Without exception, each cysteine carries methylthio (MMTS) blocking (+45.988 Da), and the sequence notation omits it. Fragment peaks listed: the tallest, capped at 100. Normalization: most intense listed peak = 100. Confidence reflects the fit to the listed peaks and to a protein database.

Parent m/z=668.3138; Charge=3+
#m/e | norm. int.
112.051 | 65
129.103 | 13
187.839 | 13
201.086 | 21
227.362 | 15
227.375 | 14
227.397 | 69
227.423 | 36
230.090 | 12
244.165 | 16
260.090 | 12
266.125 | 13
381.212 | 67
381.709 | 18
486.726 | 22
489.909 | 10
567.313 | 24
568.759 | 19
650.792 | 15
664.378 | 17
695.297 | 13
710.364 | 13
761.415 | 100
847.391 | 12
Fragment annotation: y7 761.415, y7^2 381.212, y5 567.313, y2 244.165, y1-H2O 129.103
Peptide call: EEAEAPVEDGSQPPPPEPK
Assignment confidence: 60%
Competing matches: none

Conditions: The analysed material came from Homo sapiens. Sample details: strain: HEK293T; material: whole-cell lysate; extract: none (whole-cell digest); pool: Control-PEROXO and HA-PEROXO cells combined, high pH fractionated. Proteolytic enzyme: trypsin. The instrument in this experiment was Q Exactive HF-X.